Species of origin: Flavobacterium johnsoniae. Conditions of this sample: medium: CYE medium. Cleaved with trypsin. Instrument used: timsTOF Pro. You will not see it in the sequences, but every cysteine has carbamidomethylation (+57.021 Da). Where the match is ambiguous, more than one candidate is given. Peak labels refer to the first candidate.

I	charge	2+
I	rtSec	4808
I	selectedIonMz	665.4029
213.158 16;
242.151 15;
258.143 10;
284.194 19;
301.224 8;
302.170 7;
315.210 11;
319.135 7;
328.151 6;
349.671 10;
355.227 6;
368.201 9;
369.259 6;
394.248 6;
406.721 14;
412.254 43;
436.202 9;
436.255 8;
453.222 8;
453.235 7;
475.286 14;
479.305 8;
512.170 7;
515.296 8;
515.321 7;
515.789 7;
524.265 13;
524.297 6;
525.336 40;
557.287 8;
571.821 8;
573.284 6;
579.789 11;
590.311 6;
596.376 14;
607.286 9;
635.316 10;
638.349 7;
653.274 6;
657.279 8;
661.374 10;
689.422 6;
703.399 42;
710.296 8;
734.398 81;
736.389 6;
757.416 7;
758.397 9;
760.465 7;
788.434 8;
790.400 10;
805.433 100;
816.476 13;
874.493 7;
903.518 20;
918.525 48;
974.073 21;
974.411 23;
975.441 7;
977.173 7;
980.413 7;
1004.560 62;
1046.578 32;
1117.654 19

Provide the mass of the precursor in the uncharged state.
1328.791 Da, where the mass equals 2 times (m/z − 1.00728).

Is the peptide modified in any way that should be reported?
Negative.

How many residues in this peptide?
12 residues.

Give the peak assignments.
475.29 (y4) | 590.31 (y5 +D) | 703.40 (y6 +I) | 816.48 (y7 +I) | 903.52 (y8 +S) | 1004.56 (y9 +T) | 1117.65 (y10 +I) | 213.16 (b2 +VL) | 573.28 (y5-NH3) | 302.17 (int. ITS)

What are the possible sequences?
- VLITSIIDNLTK	very high, 99%
Probable second peptide in the scan: GIIQIAPLAFMR (2+, m/z 665.39): 284.19 (b3) | 412.25 (b4) | 524.27 (y4) | 525.34 (b5) | 596.38 (b6) | 734.40 (y6) | 805.43 (y7) | 918.53 (y8) | 1046.58 (y9)